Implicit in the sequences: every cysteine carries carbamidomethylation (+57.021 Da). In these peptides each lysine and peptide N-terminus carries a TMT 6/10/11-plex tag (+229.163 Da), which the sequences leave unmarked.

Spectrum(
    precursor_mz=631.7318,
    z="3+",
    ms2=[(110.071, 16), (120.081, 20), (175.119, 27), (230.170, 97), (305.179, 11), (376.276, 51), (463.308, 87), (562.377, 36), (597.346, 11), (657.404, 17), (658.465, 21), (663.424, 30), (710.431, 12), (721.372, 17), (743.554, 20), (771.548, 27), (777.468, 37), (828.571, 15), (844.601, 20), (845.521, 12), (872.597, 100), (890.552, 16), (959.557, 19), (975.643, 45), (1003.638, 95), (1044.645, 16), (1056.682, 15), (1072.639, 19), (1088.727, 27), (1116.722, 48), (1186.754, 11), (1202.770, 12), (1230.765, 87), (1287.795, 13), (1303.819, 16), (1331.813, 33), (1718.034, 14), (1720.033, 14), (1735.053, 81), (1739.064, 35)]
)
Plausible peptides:
1) AKLTMLNTVSK [confident]
Mass error: -0.1 ppm
Bond coverage: 9 of 10
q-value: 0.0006
Organism: Homo sapiens
Order not shown by the fragments: A1-K2
Fragment assignments:
872.597 → b4+
230.170 → tag ion
1003.638 → b5+
463.308 → y2+
1230.765 → b7+
376.276 → y1+
1116.722 → b6+
975.643 → a5+
777.468 → y5+
562.377 → y3+
1331.813 → b8+
663.424 → y4+
1088.727 → a6+
771.548 → b3+
658.465 → b2+
743.554 → a3+
844.601 → a4+
657.404 → b8-H2O++
890.552 → y6+
1303.819 → a8+
1202.770 → a7+

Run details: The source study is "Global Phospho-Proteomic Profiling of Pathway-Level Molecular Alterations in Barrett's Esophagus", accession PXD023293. In terms of species, the sample is from Homo sapiens. Sample details: material: esophageal biopsy; multiplexed: Barrett's esophagus, paired adjacent normal and non-Barrett's control biopsies. The digest was prepared with trypsin. Spectrometer: Q Exactive HF-X. Processing: isotope clusters collapsed and converted to charge 1; other peaks left as measured.